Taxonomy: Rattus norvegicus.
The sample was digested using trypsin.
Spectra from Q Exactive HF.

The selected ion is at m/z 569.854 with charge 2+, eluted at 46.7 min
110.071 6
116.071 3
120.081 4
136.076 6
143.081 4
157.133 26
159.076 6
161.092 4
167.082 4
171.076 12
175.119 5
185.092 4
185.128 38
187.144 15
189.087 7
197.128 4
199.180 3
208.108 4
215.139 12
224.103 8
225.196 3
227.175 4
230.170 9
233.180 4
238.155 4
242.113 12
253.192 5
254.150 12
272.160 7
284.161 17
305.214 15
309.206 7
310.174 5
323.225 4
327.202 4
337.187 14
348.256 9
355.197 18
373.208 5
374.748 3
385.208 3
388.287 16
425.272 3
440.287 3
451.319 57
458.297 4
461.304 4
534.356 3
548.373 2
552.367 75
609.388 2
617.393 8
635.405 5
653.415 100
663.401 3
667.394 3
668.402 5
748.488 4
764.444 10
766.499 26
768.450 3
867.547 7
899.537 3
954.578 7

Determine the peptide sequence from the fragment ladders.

Precursor record: m/z 569.854 | charge 2+ | neutral mass 1137.693 Da.

The y series goes from the C-terminus, and its starting value is water plus a proton (19.018):
y1 451.319: +432.301 = K(+304.21)
y2 552.367: +101.048 = T
y3 653.415: +101.048 = T
y4 766.499: +113.084 = L/I
y5 867.547: +101.048 = T
y6 954.578: +87.031 = S
Delta (MH+ - last y): 184.12 = a mass that would fit A + L/I

The b ladder begins at 1.007 (a proton) and is read from the N-terminus:
b2 185.128: +184.121 = a mass that would fit A + L/I
b3 272.160: +87.032 = S
b4 373.208: +101.048 = T

The steps fix {184.121}STLTTK[TMTpro], where a mass stands for residues that they leave open. L is written for L/I.

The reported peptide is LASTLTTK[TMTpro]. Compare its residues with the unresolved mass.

LA accounts for the 184.121 gap (calc. 184.121).
Its calculated mass is 1137.693 Da, and the precursor gives 1137.693.

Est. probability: 99%
Fragment ions: [(451.319, "y1"), (552.367, "y2"), (653.415, "y3"), (766.499, "y4"), (867.547, "y5"), (954.578, "y6"), (185.128, "b2"), (272.160, "b3"), (373.208, "b4"), (534.356, "y2-H2O"), (635.405, "y3-H2O"), (748.488, "y4-H2O"), (374.748, "y4-H2O++"), (425.272, "y5-H2O++"), (254.150, "b3-H2O"), (355.197, "b4-H2O"), (157.133, "a2"), (159.076, "internal AS"), (161.092, "internal ST-CO"), (171.076, "internal ST-H2O"), (187.144, "internal TL-CO"), (189.087, "internal ST"), (197.128, "internal TL-H2O"), (215.139, "internal TL"), (305.214, "intact tag")]